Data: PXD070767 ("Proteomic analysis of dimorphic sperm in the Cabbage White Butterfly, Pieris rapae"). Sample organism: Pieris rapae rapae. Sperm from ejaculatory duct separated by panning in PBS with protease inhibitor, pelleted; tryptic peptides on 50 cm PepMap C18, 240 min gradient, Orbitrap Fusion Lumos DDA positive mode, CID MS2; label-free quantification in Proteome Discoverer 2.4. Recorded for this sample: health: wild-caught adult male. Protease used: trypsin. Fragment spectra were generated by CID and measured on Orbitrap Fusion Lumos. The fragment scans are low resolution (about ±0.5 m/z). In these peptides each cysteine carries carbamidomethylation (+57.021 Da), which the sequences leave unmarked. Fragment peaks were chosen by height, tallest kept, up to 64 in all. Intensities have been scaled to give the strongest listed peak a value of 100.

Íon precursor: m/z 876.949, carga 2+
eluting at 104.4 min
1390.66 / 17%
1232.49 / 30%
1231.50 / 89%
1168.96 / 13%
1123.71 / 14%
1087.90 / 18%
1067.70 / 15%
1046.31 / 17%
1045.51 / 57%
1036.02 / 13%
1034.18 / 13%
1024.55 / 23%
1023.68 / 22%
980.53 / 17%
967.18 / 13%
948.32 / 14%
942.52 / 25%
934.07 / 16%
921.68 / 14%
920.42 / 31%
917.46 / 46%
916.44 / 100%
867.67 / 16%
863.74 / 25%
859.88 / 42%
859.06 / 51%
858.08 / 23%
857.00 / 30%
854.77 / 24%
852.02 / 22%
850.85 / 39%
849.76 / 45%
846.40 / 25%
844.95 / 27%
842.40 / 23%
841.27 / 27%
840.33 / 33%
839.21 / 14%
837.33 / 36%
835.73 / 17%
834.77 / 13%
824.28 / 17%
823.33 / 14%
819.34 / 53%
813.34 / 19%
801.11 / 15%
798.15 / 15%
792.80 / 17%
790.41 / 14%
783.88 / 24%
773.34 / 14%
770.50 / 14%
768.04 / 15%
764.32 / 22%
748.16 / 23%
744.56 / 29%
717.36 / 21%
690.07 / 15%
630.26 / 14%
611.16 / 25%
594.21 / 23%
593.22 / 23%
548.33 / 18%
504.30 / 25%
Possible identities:
#1 YTVSAWEPALEAIFR - highly likely, 90%
Mods: none
Chemical formula: C83H121N19O23
Theoretical neutral mass: 1751.8883 Da
Share of listed intensity explained: 26%
Backbone bonds with an ion: 4 of 14
Source protein: EDR1/CTR1/ARMC3-like peptidase-like domain-containing protein (PMACD_LOCUS7959, A0A821SL89)
Neutral mass: 1751.883 Da
Assigned peaks: 819.34 y7, 837.33 b7, 916.44 y8, 917.46 y8 iso1, 1045.51 y9, 1046.31 y9 iso1, 1231.50 y10, 1232.49 y10 iso1